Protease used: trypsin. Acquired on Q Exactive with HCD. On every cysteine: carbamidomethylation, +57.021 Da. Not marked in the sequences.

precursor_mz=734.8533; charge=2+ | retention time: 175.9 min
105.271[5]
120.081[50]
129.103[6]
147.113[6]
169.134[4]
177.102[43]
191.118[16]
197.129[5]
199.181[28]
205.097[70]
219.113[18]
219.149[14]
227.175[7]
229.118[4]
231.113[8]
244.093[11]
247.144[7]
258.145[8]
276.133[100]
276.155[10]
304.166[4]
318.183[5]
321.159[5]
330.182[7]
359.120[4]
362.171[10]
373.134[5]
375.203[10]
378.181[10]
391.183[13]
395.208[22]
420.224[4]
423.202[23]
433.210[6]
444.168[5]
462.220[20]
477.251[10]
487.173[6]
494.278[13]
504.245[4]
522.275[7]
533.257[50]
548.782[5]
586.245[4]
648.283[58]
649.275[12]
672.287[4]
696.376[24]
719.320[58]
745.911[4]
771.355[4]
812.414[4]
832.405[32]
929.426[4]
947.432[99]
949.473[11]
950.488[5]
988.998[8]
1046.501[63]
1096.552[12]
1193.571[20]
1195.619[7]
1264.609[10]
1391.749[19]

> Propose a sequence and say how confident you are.
GFAFVDLAN(deam)AADEK
Match confidence: 99%

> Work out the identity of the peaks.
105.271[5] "unassigned"
120.081[50] "immonium F"
129.103[6] "y1-H2O"
147.113[6] "y1"
169.134[4] "unassigned"
177.102[43] "a2"
191.118[16] "internal FA-CO"
197.129[5] "unassigned"
199.181[28] "unassigned"
205.097[70] "b2"
219.113[18] "internal FA"
219.149[14] "internal FV-CO"
227.175[7] "unassigned"
229.118[4] "internal DL"
231.113[8] "unassigned"
244.093[11] "unassigned"
247.144[7] "internal FV"
258.145[8] "y2-H2O"
276.133[100] "b3"
276.155[10] "y2"
304.166[4] "unassigned"
318.183[5] "internal AFV"
321.159[5] "unassigned"
330.182[7] "unassigned"
359.120[4] "unassigned"
362.171[10] "internal FVD"
373.134[5] "internal N(deam)AAD"
375.203[10] "unassigned"
378.181[10] "unassigned"
391.183[13] "y3"
395.208[22] "a4"
420.224[4] "unassigned"
423.202[23] "b4"
433.210[6] "internal AFVD"
444.168[5] "unassigned"
462.220[20] "y4"
477.251[10] "unassigned"
487.173[6] "unassigned"
494.278[13] "a5"
504.245[4] "unassigned"
522.275[7] "b5"
533.257[50] "y5"
548.782[5] "unassigned"
586.245[4] "unassigned"
648.283[58] "y6"
649.275[12] "unassigned"
672.287[4] "unassigned"
696.376[24] "unassigned"
719.320[58] "y7"
745.911[4] "unassigned"
771.355[4] "unassigned"
812.414[4] "unassigned"
832.405[32] "y8"
929.426[4] "y9-H2O"
947.432[99] "y9"
949.473[11] "unassigned"
950.488[5] "unassigned"
988.998[8] "unassigned"
1046.501[63] "y10"
1096.552[12] "unassigned"
1193.571[20] "unassigned"
1195.619[7] "unassigned"
1264.609[10] "y12"
1391.749[19] "unassigned"

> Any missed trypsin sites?
None present.

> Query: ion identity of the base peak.
The peak at m/z 276.133 is assigned to b3, which represents the first 3 residues (GFA), charge 1+.

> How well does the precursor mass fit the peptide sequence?
The error is +2.6 ppm, given a calculated m/z of 734.8514.